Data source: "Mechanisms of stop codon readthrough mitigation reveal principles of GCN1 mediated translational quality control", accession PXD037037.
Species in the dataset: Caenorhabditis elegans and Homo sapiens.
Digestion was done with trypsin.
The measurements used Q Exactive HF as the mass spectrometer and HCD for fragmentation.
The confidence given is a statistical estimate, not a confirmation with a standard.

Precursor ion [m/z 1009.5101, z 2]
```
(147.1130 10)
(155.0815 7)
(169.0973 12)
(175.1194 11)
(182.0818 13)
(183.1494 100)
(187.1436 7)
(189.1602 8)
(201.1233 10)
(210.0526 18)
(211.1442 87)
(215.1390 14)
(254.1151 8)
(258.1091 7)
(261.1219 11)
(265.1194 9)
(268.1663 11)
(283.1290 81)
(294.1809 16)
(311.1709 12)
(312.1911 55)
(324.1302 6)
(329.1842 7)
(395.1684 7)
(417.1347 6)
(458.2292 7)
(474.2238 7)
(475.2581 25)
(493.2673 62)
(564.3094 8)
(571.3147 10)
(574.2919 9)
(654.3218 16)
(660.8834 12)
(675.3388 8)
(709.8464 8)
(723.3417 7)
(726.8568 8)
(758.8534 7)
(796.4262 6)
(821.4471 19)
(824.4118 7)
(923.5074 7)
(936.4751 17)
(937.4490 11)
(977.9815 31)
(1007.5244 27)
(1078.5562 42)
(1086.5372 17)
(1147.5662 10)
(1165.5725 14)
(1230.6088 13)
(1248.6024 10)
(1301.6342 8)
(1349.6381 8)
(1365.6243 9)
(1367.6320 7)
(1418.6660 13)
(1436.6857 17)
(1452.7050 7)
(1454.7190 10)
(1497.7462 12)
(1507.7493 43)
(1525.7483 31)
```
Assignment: LSQIEIHDAASTTSAPITY - near certain, 99%
Modifications: none; Chemical formula: C88H140N22O32; Precursor error: +2.6 ppm; Intensity explained: 72%; Backbone bonds with an ion: 12 of 18; Neutral mass: 2017.006 Da; Order not shown by the fragments: L1-S2, I4-E5, I6-H7, T12-S14, P16-I17
Peak assignments: int AP = 169.0973, y1+ = 182.0818, int PI-CO = 183.1494, int IT-CO = 187.1436, b2+ = 201.1233, int PI = 211.1442, int IT = 215.1390, int DAA = 258.1091, y2-H2O+ = 265.1194, y2+ = 283.1290, int PIT-H2O = 294.1809, b3-H2O+ = 311.1709, int PIT = 312.1911, int HDA = 324.1302, b3+ = 329.1842, int HDAA = 395.1684, int SQIE = 458.2292, y4-H2O+ = 475.2581, y4+ = 493.2673, y5+ = 564.3094, b5+ = 571.3147, b11-H2O++ = 574.2919, b13-H2O++ = 675.3388, b7+ = 821.4471, b8+ = 936.4751, b9+ = 1007.5244, b10+ = 1078.5562, b11-H2O+ = 1147.5662, b11+ = 1165.5725, b12-H2O+ = 1248.6024, b14-H2O+ = 1436.6857, b14+ = 1454.7190, b15-H2O+ = 1507.7493, b15+ = 1525.7483